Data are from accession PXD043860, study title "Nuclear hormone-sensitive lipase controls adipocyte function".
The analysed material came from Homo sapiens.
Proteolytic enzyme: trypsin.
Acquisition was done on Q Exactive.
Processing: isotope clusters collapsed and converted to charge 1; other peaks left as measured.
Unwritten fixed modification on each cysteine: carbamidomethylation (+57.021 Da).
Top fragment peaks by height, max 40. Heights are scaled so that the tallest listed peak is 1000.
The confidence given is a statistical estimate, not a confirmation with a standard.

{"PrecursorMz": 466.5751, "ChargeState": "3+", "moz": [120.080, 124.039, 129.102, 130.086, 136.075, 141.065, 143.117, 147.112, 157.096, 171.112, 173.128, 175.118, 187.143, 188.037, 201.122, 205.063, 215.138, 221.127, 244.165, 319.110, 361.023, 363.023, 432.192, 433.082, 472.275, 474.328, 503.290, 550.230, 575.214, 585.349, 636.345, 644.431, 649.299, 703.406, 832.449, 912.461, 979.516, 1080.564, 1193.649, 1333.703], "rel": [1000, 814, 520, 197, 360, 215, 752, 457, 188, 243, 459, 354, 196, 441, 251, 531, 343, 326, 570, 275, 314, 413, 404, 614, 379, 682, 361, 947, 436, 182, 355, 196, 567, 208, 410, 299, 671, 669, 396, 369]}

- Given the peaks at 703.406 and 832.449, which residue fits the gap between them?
  The separation is 129.043, consistent with glutamate (E) at residue mass 129.043.

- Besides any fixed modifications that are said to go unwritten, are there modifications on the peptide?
  Yes. On the peptide: oxidation on M2.

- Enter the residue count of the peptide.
  12 amino acid residues.

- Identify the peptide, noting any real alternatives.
  GM[+15.9949]ITFESIEKAR [very strong, 99%]

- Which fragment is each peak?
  {"120.080": "Imm-F", "979.516": "y8", "1080.564": "y9", "205.063": "b2", "832.449": "y7", "1193.649": "y10", "503.290": "y4", "175.118": "y1", "141.065": "b2-CH4SO", "703.406": "y6"}

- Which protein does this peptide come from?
  Plasminogen receptor (KT) (PLGRKT, Q9HBL7), residues 126 to 137.

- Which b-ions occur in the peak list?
  b2.

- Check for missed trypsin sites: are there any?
  1, C-terminal to K10.

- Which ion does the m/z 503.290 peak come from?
  You are looking at y4 at m/z 503.290, which corresponds to the last 4 residues (EKAR), charge 1+.